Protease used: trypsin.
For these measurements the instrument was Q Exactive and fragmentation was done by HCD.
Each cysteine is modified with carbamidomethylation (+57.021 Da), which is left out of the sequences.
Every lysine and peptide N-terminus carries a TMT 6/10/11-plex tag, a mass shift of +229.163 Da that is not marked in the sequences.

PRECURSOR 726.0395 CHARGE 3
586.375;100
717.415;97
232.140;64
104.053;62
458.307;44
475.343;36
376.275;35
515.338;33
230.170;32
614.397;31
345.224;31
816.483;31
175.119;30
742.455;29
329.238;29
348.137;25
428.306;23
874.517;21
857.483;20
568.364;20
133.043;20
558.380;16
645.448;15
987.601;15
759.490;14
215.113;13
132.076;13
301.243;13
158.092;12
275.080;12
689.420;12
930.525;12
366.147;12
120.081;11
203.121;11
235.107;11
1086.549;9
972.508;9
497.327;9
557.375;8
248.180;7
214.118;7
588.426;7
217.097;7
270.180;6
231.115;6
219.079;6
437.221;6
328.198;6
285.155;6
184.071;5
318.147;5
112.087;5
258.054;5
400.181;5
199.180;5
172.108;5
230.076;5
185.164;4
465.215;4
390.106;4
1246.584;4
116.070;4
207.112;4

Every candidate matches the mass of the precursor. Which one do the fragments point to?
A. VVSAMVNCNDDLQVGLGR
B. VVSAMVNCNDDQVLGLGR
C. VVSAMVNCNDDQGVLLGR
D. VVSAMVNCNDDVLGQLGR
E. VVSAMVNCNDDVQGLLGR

C, i.e. VVSAMVNCNDDQGVLLGR. The matched b and y ions number 15 for A, 16 for B, 18 for C, 15 for D and 16 for E.

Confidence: 99%
Fragment ions:
- 586.38: b_4
- 717.42: b_5
- 232.14: y_2
- 104.05: immonium M
- 458.31: y_4
- 515.34: b_3
- 230.17: whole tag
- 614.40: y_6
- 345.22: y_3
- 816.48: b_6
- 175.12: y_1
- 742.46: y_7
- 329.24: b_1
- 428.31: b_2
- 857.48: y_8
- 568.36: b_4-18
- 133.04: immonium C(cam)
- 558.38: a_4
- 215.11: y_2-17
- 301.24: a_1
- 158.09: y_1-17
- 275.08: internal NC
- 689.42: a_5
- 930.53: b_7
- 203.12: internal MV-28
- 1086.55: y_10
- 972.51: y_9
- 497.33: b_3-18
- 557.38: y_5
- 214.12: internal VN
- 270.18: internal GVL
- 231.12: internal MV
- 328.20: y_3-17
- 285.16: internal QGV
- 112.09: immonium R-17
- 400.18: internal DQGV
- 230.08: internal ND
- 390.11: internal CND
- 1246.58: y_11